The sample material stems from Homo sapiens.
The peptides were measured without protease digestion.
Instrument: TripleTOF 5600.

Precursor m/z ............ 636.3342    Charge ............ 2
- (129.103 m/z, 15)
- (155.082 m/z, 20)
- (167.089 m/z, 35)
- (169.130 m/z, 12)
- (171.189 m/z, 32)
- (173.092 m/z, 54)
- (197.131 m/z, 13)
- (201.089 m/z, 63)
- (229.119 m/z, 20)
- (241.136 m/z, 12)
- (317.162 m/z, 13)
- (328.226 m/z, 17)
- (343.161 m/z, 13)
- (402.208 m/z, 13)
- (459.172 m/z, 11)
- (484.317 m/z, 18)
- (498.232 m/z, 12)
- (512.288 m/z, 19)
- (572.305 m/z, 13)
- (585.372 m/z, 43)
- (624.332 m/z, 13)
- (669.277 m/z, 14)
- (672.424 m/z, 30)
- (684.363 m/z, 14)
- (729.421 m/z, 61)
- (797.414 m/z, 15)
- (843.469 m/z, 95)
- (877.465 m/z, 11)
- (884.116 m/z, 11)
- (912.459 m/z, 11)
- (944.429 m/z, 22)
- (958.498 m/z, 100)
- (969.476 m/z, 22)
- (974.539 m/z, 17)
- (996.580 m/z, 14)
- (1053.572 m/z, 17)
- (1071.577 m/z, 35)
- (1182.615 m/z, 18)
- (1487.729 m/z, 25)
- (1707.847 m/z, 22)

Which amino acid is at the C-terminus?
L/I = leucine or isoleucine.

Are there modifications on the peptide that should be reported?
No.

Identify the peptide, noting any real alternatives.
AEIDNGSTRPVL (confidence 99%)

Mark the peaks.
a2+ 173.092
b2+ 201.089
internal ID 229.119
y3+ 328.226
internal IDN 343.161
internal GSTR 402.208
y4+ 484.317
y5+ 585.372
b7-H2O+ 669.277
y7+ 729.421
y8+ 843.469
b9+ 944.429
y9+ 958.498
y10-H2O+ 1053.572
y10+ 1071.577
y11-H2O+ 1182.615

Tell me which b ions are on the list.
b2 and b9.

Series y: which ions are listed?
y3, y4, y5, y7, y8, y9 and y10.

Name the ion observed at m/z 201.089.
Assignment for m/z 201.089: b2+, i.e. the first 2 residues (AE), charge 1+.